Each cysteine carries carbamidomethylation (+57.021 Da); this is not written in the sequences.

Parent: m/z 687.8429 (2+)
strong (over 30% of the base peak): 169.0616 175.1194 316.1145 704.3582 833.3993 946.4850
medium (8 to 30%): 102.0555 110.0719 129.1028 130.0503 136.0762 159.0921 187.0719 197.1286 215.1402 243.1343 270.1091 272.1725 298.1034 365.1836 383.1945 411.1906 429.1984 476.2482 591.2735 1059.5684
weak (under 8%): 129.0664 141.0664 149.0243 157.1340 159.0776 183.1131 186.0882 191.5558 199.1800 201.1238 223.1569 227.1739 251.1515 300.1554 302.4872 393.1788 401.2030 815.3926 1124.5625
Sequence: EGEIIELDTAER
Conf.: 99%
PTMs: none; Precursor error: +2.8 ppm; Share of listed intensity explained: 73%; Neutral mass: 1373.671 Da
Interpreted peaks: [(833.3993, "y7"), (946.4850, "y8"), (316.1145, "b3"), (704.3582, "y6"), (175.1194, "y1"), (169.0616, "b2-18"), (476.2482, "y4"), (298.1034, "b3-18"), (102.0555, "a1"), (591.2735, "y5"), (243.1343, "internal-EI"), (187.0719, "b2"), (411.1906, "b4-18"), (1059.5684, "y9"), (429.1984, "b4"), (215.1402, "internal-EI-28"), (300.1554, "internal-GEI"), (199.1800, "internal-II-28"), (401.2030, "a4"), (159.0776, "a2"), (815.3926, "y7-18"), (227.1739, "internal-II")]

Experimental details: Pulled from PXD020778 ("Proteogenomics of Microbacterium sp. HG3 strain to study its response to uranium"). The sample was taken from Microbacterium sp. Recorded for this sample: strain: HG3. Digest: trypsin. For these measurements the instrument was Q Exactive HF.